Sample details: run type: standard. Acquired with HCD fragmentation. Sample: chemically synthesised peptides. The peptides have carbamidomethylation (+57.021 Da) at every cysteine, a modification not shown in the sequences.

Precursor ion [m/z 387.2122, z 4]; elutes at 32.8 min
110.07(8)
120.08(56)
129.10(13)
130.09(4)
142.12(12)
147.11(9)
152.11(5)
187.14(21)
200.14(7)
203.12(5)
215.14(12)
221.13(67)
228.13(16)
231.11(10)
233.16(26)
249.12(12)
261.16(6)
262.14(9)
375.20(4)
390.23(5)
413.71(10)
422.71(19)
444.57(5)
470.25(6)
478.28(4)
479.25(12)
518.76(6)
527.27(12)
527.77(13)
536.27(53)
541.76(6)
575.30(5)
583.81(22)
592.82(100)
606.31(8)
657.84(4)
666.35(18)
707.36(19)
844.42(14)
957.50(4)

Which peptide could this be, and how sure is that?
- LTFLNLHTSEKDK (99%)

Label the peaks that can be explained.
  592.82 y10 2+
  221.13 int TF-CO
  120.08 immonium F
  536.27 y9 2+
  233.16 int FL-CO
  583.81 y10-H2O 2+
  187.14 a2
  707.36 y6
  422.71 y7 2+
  666.35 y11 2+
  228.13 int LN
  844.42 y7
  129.10 y1-H2O
  527.77 y9-NH3 2+
  479.25 y8 2+
  249.12 int TF
  527.27 y9-H2O 2+
  215.14 b2
  413.71 y7-H2O 2+
  231.11 int TF-H2O
  147.11 y1
  262.14 y2
  110.07 immonium H
  606.31 y5
  200.14 int LN-CO
  261.16 int FL
  470.25 y8-H2O 2+
  444.57 y11 3+
  390.23 y3
  478.28 int LNLH
  130.09 y1-NH3
  375.20 int FLN
  957.50 y8

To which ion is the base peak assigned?
The peak at m/z 592.82 belongs to y10 2+, i.e. the last 10 residues (LNLHTSEKDK), charge 2+.